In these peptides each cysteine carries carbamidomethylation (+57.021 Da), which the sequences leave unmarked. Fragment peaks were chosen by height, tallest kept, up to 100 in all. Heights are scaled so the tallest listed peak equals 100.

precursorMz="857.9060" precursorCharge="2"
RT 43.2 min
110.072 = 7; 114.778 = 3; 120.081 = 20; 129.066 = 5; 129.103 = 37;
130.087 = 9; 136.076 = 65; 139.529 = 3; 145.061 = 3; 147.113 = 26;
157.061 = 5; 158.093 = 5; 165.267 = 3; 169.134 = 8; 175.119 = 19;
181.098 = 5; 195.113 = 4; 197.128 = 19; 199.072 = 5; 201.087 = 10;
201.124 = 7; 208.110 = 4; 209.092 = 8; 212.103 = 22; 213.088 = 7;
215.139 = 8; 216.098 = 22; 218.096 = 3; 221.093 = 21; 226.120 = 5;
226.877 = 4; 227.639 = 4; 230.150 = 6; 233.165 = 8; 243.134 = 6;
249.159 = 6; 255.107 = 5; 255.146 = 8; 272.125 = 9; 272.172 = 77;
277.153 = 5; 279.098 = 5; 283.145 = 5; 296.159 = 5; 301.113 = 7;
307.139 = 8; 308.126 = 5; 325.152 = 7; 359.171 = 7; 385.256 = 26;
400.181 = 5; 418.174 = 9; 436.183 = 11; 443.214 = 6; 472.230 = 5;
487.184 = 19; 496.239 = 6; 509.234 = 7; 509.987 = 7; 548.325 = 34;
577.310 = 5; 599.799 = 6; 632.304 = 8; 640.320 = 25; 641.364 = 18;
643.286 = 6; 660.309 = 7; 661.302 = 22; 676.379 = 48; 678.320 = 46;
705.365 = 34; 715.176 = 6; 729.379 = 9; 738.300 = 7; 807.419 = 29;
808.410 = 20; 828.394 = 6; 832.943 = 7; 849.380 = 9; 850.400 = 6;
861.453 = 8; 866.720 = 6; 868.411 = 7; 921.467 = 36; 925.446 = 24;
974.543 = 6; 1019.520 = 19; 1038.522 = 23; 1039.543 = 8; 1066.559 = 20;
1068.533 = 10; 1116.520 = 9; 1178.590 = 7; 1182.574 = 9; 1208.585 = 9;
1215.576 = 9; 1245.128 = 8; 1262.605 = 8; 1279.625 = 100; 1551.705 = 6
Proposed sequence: YGSQPNFNMQYIPR - 99%
Calculated mass: 1713.7933 Da
Bond coverage: 12 of 13
Organism: Homo sapiens
Observed mass: 1713.797 Da
Residues the ladder does not order: Y1-G2
Peak annotations: Imm-F (120.081), Imm-Y (136.076), GS internal (145.061), y1-NH3 (158.093), y1 (175.119), PN internal (212.103), SQ internal (216.098), b2 (221.093), QP internal (226.120), YI-CO internal (249.159), y2-NH3 (255.146), y2 (272.172), YI internal (277.153), b3 (308.126), PNF internal (359.171), y3 (385.256), b4-H2O (418.174), b4 (436.183), y4 (548.325), y10++ (640.320), y5 (676.379), y6 (807.419), y7 (921.467), y8 (1068.533), y9 (1182.574), y10-NH3 (1262.605), y10 (1279.625)

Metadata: This sample is of Homo sapiens origin. Fragmentation used: HCD.